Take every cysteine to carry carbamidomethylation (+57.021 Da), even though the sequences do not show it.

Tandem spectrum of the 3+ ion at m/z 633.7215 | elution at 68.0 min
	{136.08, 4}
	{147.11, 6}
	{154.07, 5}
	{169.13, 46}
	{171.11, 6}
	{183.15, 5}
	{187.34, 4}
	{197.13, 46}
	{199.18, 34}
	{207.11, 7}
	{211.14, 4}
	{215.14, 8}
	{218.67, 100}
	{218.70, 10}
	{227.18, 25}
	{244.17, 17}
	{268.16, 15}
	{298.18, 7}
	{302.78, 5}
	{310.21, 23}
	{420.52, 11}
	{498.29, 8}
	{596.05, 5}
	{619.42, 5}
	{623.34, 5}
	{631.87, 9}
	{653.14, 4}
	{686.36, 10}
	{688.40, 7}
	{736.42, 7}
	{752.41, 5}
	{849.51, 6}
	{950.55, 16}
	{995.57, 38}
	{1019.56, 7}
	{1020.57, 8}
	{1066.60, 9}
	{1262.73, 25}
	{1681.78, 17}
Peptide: ILTPVLPVAPLVHYAAPK 90%
Chemical formula: C93H151N21O21
Precursor error: +1.8 ppm
Matched intensity: 40%
Bonds covered: 7 of 17
Source protein: Cuticular protein 30B (Cpr30B, Q9VLB1)
Position in protein: 112-129
Observed mass: 1898.143 Da
Residues whose order the peaks leave open: T3-L6, P7-V8, P10-V12, H13-A16
Interpreted peaks: 136.08 (immonium Y); 147.11 (y1); 199.18 (a2); 227.18 (b2); 244.17 (y2); 268.16 (int. PVA); 298.18 (y3-NH3); 310.21 (b3-H2O); 498.29 (y9 2+); 619.42 (b6-H2O); 631.87 (y12 2+); 686.36 (y6); 995.57 (y9); 1066.60 (y10); 1262.73 (y12)

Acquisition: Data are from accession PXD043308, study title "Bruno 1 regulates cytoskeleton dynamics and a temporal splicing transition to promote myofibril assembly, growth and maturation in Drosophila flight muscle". Organism(s): Drosophila melanogaster. Digestion protease: trypsin. Fragmentation was carried out by HCD, with Q Exactive HF as the instrument.